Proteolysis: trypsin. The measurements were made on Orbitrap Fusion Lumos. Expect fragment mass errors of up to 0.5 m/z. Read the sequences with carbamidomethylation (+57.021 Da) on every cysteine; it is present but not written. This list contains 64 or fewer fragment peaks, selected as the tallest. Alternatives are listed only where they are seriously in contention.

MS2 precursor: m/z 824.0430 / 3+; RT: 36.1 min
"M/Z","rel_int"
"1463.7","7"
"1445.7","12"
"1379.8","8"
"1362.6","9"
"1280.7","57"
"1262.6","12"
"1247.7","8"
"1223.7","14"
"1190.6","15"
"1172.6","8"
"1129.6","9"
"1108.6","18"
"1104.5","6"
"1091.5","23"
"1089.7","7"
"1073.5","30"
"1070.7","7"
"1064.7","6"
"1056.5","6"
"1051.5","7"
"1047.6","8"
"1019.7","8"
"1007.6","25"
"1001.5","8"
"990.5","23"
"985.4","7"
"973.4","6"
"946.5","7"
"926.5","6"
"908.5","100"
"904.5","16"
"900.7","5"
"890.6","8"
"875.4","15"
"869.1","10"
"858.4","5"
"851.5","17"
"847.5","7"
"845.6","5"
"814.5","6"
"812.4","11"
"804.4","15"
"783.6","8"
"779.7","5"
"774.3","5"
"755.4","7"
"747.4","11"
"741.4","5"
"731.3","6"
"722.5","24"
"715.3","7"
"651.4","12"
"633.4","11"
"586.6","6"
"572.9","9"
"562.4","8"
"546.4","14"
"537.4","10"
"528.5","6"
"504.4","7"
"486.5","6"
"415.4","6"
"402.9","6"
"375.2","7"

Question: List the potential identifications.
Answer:
#1 HNYFANGADTVGDTVGEAFELSR - 0.99

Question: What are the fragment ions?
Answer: y3 = 375.2, y4 = 504.4, y5 = 651.4, y6 = 722.5, y7 = 851.5, y8 = 908.5, y9 = 1007.6, y10 = 1108.6, y11 = 1223.7, y12 = 1280.7, y13 = 1379.8, b4 = 562.4, b5 = 633.4, b6 = 747.4, b7 = 804.4, b8 = 875.4, b9 = 990.5, b10 = 1091.5, b10^2 = 546.4, b11 = 1190.6, b12 = 1247.7, b13 = 1362.6, b14 = 1463.7, y8-H2O = 890.6, y12-H2O = 1262.6, y20-H2O^2 = 1019.7, b8-NH3 = 858.4, b9-NH3 = 973.4, b10-H2O = 1073.5, b10-H2O^2 = 537.4, b11-H2O = 1172.6, b14-H2O = 1445.7

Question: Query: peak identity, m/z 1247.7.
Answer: Assignment for m/z 1247.7: b12, i.e. the first 12 residues (HNYFANGADTVG), charge 1+.

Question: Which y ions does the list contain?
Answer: y3, y4, y5, y6, y7, y8, y9, y10, y11, y12 and y13.